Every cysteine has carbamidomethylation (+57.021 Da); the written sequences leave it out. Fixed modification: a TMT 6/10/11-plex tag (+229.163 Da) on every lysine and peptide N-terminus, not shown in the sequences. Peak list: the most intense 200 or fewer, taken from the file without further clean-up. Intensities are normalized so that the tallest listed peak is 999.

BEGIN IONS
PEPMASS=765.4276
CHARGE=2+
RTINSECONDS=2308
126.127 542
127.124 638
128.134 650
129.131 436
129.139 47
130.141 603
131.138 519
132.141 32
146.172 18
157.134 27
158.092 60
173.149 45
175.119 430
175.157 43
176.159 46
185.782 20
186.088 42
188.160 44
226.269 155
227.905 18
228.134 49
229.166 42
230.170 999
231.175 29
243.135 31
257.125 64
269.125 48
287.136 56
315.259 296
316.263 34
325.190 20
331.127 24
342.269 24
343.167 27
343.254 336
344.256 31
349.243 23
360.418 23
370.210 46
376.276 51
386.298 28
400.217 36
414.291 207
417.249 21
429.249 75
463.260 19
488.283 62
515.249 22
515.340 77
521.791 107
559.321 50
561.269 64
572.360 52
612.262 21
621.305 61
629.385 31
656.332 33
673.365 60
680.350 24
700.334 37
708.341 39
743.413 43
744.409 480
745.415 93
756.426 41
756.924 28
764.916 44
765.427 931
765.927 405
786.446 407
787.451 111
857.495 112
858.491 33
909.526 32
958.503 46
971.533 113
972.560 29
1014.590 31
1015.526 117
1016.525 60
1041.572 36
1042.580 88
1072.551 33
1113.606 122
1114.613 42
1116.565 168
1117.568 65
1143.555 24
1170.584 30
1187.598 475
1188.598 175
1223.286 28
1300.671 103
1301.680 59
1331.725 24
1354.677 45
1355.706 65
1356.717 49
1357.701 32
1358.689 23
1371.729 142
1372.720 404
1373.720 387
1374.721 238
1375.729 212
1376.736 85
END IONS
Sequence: IATGGDINAAIER (99%)
Mods: only the fixed ones
Chemical formula: C62[13C]4H113N18[15N]O22
Precursor mass error: -0.4 ppm
Backbone bonds with an ion: 11 of 12
Observed mass: 1528.841 Da
Termini: one end was not made by the enzyme
Order not shown by the fragments: I11-E12
Peak annotations: 126.127 [reporter ion] | 127.124 [reporter ion] | 128.134 [reporter ion] | 129.131 [reporter ion] | 129.139 [reporter ion] | 130.141 [reporter ion] | 131.138 [reporter ion] | 132.141 [reporter ion 13C] | 158.092 [y1-NH3] | 175.119 [y1] | 186.088 [internal NA] | 228.134 [internal IN] | 230.170 [cleaved tag] | 231.175 [cleaved tag 13C] | 243.135 [internal IE] | 257.125 [internal NAA] | 287.136 [y2-NH3] | 315.259 [a1] | 316.263 [a1 13C] | 331.127 [internal TGGD] | 343.254 [b1] | 344.256 [b1 13C] | 370.210 [internal INAA] | 386.298 [a2] | 400.217 [y3-NH3] | 414.291 [b2] | 417.249 [y3] | 488.283 [y4] | 515.340 [b3] | 559.321 [y5] | 572.360 [b4] | 629.385 [b5] | 656.332 [y6-NH3] | 673.365 [y6] | 744.409 [b6] | 745.415 [b6 13C] | 756.426 [p-H2O++] | 756.924 [p-H2O++ 13C] | 765.427 [p++] | 765.927 [p++ 13C] | 786.446 [y7] | 787.451 [y7 13C] | 857.495 [b7] | 858.491 [b7 13C] | 958.503 [y9] | 971.533 [b8] | 1015.526 [y10] | 1016.525 [y10 13C] | 1042.580 [b9] | 1113.606 [b10] | 1114.613 [b10 13C] | 1116.565 [y11] | 1117.568 [y11 13C] | 1170.584 [y12-NH3] | 1187.598 [y12] | 1188.598 [y12 13C]

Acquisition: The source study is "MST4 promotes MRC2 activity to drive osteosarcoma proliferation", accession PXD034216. The origin of the sample is Homo sapiens. The sample: strain: SaOS-2; material: osteosarcoma cells; tmt mix: MST4 overexpression and empty vector control, three replicates each. Enzyme: trypsin. Instrument used: Orbitrap Fusion. Fragmentation used: HCD.